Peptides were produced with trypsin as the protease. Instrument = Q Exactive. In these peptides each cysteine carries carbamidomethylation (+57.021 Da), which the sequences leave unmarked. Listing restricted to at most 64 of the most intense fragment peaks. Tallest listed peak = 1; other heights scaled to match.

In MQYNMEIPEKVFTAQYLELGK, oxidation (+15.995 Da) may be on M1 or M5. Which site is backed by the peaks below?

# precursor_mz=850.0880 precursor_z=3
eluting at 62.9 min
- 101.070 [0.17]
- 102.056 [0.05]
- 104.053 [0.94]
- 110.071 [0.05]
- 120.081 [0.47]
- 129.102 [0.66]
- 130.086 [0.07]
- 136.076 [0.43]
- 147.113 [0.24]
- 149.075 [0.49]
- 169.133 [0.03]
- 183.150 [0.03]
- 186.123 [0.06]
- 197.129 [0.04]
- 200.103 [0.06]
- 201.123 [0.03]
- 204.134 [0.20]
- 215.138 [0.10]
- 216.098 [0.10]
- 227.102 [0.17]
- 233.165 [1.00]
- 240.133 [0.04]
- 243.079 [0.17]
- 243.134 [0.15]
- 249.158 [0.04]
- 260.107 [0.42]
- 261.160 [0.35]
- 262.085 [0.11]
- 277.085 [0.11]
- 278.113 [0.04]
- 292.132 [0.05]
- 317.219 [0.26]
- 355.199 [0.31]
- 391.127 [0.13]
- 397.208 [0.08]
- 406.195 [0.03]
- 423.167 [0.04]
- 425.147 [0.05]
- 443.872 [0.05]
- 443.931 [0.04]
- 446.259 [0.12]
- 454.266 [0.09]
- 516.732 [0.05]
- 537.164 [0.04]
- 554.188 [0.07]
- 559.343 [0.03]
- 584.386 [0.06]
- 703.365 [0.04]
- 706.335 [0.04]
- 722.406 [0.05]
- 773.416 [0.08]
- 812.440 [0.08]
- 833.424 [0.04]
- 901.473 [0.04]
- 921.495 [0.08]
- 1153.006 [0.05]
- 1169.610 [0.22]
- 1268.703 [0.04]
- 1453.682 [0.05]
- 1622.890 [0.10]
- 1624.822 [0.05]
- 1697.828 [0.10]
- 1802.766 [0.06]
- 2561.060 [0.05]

The signal assigned to b2+ at 260.107 and b3+ at 423.167 is compatible with M5 and not with M1. M5 carries the modification: MQYNM(ox)EIPEKVFTAQYLELGK.

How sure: high, 99%
Assigned peaks: 101.07 -> Imm-Q, 102.06 -> Imm-E, 104.05 -> Imm-M, 120.08 -> Imm-F, 129.10 -> y1-H2O+, 130.09 -> y1-NH3+, 136.08 -> Imm-Y, 147.11 -> y1+, 186.12 -> y2-H2O+, 200.10 -> int(AQ), 204.13 -> y2+, 215.14 -> int(EI-CO), 227.10 -> int(PE), 243.08 -> b2-NH3+, 243.13 -> int(EI), 260.11 -> b2+, 262.09 -> int(NM(ox)), 277.09 -> int(M(ox)E), 278.11 -> int(YN), 317.22 -> y3+, 355.20 -> int(PEK), 391.13 -> int(NM(ox)E), 406.20 -> int(YLE), 423.17 -> b3+, 425.15 -> int(YNM(ox)), 446.26 -> y4+, 454.27 -> int(PEKV), 554.19 -> int(YNM(ox)E), 559.34 -> y5+, 722.41 -> y6+, 921.50 -> y8+, 1169.61 -> y10+, 1268.70 -> y11+, 1622.89 -> y14+